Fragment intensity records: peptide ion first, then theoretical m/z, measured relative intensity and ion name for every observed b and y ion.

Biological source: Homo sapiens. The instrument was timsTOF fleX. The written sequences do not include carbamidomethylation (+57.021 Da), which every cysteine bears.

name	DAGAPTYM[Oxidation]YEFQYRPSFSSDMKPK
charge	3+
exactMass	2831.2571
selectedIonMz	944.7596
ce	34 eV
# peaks
244.093 : 68.8 b3
315.130 : 31.2 b4
412.183 : 22.9 b5
676.294 : 24.0 b7
855.367 : 63.5 b14++
939.460 : 96.9 y8
947.409 : 100.0 b16++
1078.993 : 63.5 y17++
1160.524 : 25.0 y18++
1211.048 : 39.6 y19++
1259.574 : 75.0 y20++
1295.093 : 64.6 y21++
1323.604 : 20.8 y22++

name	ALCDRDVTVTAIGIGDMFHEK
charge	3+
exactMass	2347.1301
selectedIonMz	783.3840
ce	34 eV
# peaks
276.155 : 61.3 y2
413.214 : 63.1 y3
466.219 : 76.6 b8++
515.753 : 64.8 b9++
517.242 : 100.0 y9++
560.283 : 41.4 y4
566.277 : 88.3 b10++
573.784 : 64.0 y10++
601.795 : 39.6 b11++
609.303 : 38.7 y11++
616.287 : 25.2 b5
658.337 : 78.4 b12++
686.848 : 50.4 b13++
691.323 : 50.4 y5
759.885 : 46.9 y14++
771.901 : 43.2 b15++
806.350 : 46.9 y6
830.383 : 91.9 b7
863.372 : 40.6 y7
931.430 : 56.7 b8
968.469 : 39.6 b18++
976.456 : 35.1 y8
1002.496 : 33.3 y18++
1030.499 : 19.8 b9
1033.477 : 80.2 y9
1036.998 : 45.9 b19++
1082.512 : 70.3 y19++
1131.546 : 18.9 b10
1146.561 : 37.8 y10
1202.583 : 51.4 b11
1217.598 : 45.9 y11

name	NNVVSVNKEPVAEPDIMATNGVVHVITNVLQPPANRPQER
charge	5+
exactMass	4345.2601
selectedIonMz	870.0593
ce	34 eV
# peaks
229.093 : 66.9 b2
328.162 : 66.2 b3
427.230 : 37.4 b4
492.759 : 100.0 b9++
514.262 : 74.1 b5
532.783 : 48.2 y9++
541.285 : 51.8 b10++
590.820 : 44.6 b11++
626.338 : 89.2 b12++
690.859 : 57.6 b13++
727.373 : 30.9 b7
739.386 : 50.3 b14++
810.434 : 36.0 y14++
853.441 : 15.8 b16++
866.976 : 34.5 y15++
870.454 : 58.3 y7
916.510 : 69.8 y16++
918.962 : 54.0 b17++
954.480 : 40.3 b18++
984.511 : 35.3 b9
985.040 : 23.7 y17++
1034.574 : 60.4 y18++
1180.632 : 15.1 b11
1321.203 : 7.9 y24++
1380.712 : 17.3 b13

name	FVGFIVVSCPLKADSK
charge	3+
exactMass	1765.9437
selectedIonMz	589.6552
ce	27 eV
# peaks
304.166 : 72.4 b3
420.209 : 34.2 y4
451.234 : 100.0 b4
552.790 : 43.1 y10++
658.866 : 97.6 y12++
663.386 : 29.3 b6
758.441 : 41.5 y7
760.911 : 68.3 y14++
767.410 : 7.3 b14++
810.445 : 44.7 y15++
918.471 : 29.3 y8
1005.503 : 21.9 y9
1104.572 : 43.1 y10
1203.640 : 32.5 y11

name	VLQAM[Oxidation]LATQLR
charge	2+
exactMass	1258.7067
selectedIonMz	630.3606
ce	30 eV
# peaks
341.218 : 29.0 b3
412.255 : 98.4 b4
517.309 : 87.1 y4
559.291 : 74.2 b5
588.346 : 80.7 y5
672.375 : 17.7 b6
701.430 : 74.2 y6
848.466 : 62.9 y7
919.503 : 96.8 y8
1047.562 : 100.0 y9

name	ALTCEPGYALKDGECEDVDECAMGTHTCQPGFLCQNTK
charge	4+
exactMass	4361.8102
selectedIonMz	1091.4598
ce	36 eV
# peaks
575.249 : 100.0 b5
833.366 : 100.0 b15++
975.935 : 66.2 y17++
1004.935 : 80.0 b18++
1064.519 : 67.7 y9
1177.985 : 70.8 y20++
1227.519 : 87.7 y21++

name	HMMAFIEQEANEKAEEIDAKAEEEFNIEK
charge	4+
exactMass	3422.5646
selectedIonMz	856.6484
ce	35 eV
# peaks
269.107 : 100.0 b2
276.155 : 92.1 y2
390.200 : 51.5 y6++
400.147 : 73.3 b3
503.282 : 77.2 y4
618.253 : 21.8 b5
650.351 : 42.6 y5
654.328 : 38.6 y11++
731.337 : 51.5 b6
779.393 : 71.3 y6
815.871 : 39.6 b14++
832.904 : 62.4 y14++
996.992 : 48.5 y17++
1037.479 : 54.4 y8
1061.513 : 49.5 y18++
1094.488 : 25.7 b19++
1108.516 : 49.5 y9
1117.480 : 66.4 b9
1282.604 : 38.6 y22++

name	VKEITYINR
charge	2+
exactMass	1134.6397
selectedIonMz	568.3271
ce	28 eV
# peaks
228.171 : 31.1 b2
289.162 : 29.3 y2
357.213 : 48.8 b3
402.246 : 15.2 y3
470.297 : 32.9 b4
565.309 : 100.0 y4
571.345 : 32.9 b5
666.357 : 76.2 y5
734.408 : 22.6 b6
779.441 : 66.5 y6
908.484 : 99.4 y7
1036.579 : 39.6 y8

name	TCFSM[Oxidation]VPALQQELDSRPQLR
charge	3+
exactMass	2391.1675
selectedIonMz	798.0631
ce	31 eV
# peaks
262.086 : 44.8 b2
409.154 : 49.0 b3
496.186 : 45.8 b4
513.314 : 47.9 y4
643.221 : 49.0 b5
742.290 : 44.8 b6
777.423 : 100.0 y13++
825.950 : 43.8 y14++
875.484 : 59.4 y15++
949.002 : 65.6 y16++
992.518 : 63.5 y17++
1066.052 : 82.3 y18++

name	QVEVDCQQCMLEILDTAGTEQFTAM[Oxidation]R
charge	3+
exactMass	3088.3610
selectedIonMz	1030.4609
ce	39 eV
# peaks
393.191 : 77.7 y3
494.239 : 39.8 y4
528.743 : 92.2 y9++
564.261 : 100.0 y10++
571.272 : 56.3 b5
614.785 : 59.2 y11++
641.308 : 37.9 y5
728.840 : 86.4 y13++
731.303 : 31.1 b6
769.366 : 35.9 y6
785.383 : 72.8 y14++
859.361 : 61.2 b7
898.409 : 19.4 y7
987.420 : 55.3 b8
999.456 : 43.7 y8
1056.478 : 10.7 y9
1116.011 : 39.8 y19++
1127.515 : 35.9 y10
1278.491 : 28.1 b10
1317.569 : 8.7 y22++
1343.590 : 27.2 y12
1391.575 : 56.3 b11
1520.618 : 8.7 b12

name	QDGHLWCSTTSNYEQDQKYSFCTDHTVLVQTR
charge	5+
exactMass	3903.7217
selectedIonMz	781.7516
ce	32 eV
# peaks
369.172 : 100.0 b6++
438.173 : 24.4 b4
543.227 : 60.4 b9++
551.257 : 30.2 b5
616.378 : 61.6 y5
715.446 : 58.2 y6
737.337 : 34.9 b6
782.383 : 50.0 y13++
816.494 : 44.2 y7
863.914 : 53.5 y14++
897.367 : 98.8 b7
927.962 : 84.9 y15++
961.884 : 32.6 b16++
1085.447 : 55.8 b9
1178.055 : 52.3 y19++
1316.609 : 25.6 y21++